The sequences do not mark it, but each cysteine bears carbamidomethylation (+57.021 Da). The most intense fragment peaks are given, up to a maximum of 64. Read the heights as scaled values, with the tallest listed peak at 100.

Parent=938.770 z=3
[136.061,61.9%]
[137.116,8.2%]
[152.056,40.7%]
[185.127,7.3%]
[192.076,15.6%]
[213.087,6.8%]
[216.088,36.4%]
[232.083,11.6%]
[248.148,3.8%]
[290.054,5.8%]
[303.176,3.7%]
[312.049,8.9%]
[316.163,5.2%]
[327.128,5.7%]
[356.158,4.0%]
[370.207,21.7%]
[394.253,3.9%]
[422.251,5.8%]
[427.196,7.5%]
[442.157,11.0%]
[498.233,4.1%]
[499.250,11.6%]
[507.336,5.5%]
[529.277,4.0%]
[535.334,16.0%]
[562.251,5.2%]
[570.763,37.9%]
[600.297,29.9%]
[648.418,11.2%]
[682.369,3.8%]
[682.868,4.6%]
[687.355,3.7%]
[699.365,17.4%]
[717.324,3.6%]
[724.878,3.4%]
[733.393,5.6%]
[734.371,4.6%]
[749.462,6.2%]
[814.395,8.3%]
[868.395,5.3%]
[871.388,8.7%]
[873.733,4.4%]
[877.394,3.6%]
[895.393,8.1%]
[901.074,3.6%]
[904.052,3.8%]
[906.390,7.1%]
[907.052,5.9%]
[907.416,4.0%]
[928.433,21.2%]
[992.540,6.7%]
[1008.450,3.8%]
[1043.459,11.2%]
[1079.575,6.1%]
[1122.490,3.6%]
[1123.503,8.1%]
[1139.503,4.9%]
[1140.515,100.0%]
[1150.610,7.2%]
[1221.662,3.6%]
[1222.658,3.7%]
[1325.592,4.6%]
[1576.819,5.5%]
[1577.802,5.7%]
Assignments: y1 +R(+10) 185.127 | y3 +GQ 370.207 | y4 +E 499.250 | y5 +T 600.297 | y6 +V 699.365 | y7 +D 814.395 | y8 +N 928.433 | y9 +D 1043.459 | y10 +P 1140.515 | y10(2+) 570.763 | y12 +GQ 1325.592 | b4 422.251 | b5 +I 535.334 | b6 +L 648.418 | b7 +T 749.462 | b9 +NE 992.540 | b10 +S 1079.575 | b11 +A 1150.610 | b12 +A 1221.662 | y10-H2O 1122.490 | y10-NH3 1123.503 | y10-NH3(2+) 562.251 | b2-H2O 248.148 | b15-H3PO4(2+) 724.878 | b16-H3PO4 1576.819 | a4 394.253 | a5 507.336 | internal-PD 213.087 | internal-PDN 327.128 | internal-PDND 442.157 | b12 13C 1222.658 | b16-H3PO4 13C 1577.802
Possible sequences:
#1 K(+8)EGVILTNESAAS(ph)TGQPDNDVTEGQR(+10)	0.75
#2 K(+8)EGVILTNESAAST(ph)GQPDNDVTEGQR(+10)	0.20
Too few site-determining ions to place the modification firmly.

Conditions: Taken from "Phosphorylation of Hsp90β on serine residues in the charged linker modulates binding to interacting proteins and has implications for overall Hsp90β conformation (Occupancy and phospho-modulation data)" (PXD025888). In terms of species, the sample is from Homo sapiens. Run on Orbitrap Fusion.